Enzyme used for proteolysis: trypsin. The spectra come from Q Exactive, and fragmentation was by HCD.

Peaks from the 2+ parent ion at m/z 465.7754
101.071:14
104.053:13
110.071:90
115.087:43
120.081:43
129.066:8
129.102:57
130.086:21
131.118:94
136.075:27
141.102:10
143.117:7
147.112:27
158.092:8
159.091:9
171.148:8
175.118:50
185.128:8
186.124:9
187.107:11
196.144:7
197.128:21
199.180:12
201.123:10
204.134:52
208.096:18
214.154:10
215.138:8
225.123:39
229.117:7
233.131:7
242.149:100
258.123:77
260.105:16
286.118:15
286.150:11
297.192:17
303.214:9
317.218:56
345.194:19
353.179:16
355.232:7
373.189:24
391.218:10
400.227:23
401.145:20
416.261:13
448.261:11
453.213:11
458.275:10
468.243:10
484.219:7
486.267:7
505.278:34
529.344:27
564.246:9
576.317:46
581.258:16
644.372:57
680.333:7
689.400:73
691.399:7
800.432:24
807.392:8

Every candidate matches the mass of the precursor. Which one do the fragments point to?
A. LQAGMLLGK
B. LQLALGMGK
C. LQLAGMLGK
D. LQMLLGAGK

Select C (LQLAGMLGK). The b and y ion matches total 5 for A, 7 for B, 9 for C and 6 for D.

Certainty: 99%
Explained peaks:
ion	m/z
b(2)	242.149
y(7)	689.400
y(1)-H2O	129.102
y(3)	317.218
y(2)	204.134
y(6)	576.317
b(2)-NH3	225.123
y(5)	505.278
y(1)	147.112
internal LAGM	373.189
y(8)-NH3	800.432
y(1)-NH3	130.086
internal AGM	260.105
immonium Q	101.071
immonium M	104.053
y(4)	448.261
y(2)-NH3	187.107
a(2)	214.154
y(2)-H2O	186.124
b(3)	355.232